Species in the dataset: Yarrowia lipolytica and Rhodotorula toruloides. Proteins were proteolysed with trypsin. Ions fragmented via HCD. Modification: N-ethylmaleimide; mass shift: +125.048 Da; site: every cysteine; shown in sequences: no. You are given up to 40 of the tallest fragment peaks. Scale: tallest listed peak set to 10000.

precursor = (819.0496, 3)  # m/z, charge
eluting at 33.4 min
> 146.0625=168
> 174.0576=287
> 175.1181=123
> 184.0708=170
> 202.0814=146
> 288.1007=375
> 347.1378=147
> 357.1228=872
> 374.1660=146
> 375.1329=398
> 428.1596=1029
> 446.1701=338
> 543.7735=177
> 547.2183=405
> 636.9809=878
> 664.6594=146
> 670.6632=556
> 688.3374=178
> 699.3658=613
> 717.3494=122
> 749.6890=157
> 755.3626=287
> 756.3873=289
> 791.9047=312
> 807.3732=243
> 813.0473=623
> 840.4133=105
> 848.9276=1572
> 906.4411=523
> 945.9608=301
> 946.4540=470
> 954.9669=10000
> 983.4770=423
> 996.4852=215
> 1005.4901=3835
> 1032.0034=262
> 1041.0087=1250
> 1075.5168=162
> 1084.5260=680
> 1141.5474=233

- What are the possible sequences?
  [Acetyl]-MNSATPDNANPTIHSTGGASASRR - confident

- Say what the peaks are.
  175.1181 (y1), 543.7735 (y11++), 699.3658 (y14++), 756.3873 (y15++), 791.9047 (y16++), 848.9276 (y17++), 906.4411 (y18++), 954.9669 (y19++), 1005.4901 (y20++), 1041.0087 (y21++), 1084.5260 (y22++), 1141.5474 (y23++), 174.0576 (b1), 288.1007 (b2), 375.1329 (b3), 446.1701 (b4), 547.2183 (b5), 840.4133 (y17-NH3++), 945.9608 (y19-H2O++), 946.4540 (y19-NH3++), 996.4852 (y20-H2O++), 1032.0034 (y21-H2O++), 1075.5168 (y22-H2O++), 357.1228 (b3-H2O), 428.1596 (b4-H2O), 146.0625 (a1), 347.1378 (a3), 813.0473 (prec-H2O+++), 184.0708 (NS-H2O internal), 202.0814 (NS internal), 374.1660 (NSAT internal)

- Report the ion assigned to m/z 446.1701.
  What appears at m/z 446.1701 is b4, namely the first 4 residues (MNSA), charge 1+.

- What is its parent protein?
  MIP18 family-like domain-containing protein (FGENESH: predicted gene_7.18, A0A0K3CGT3, Rhodotorula toruloides), residues 1 to 24.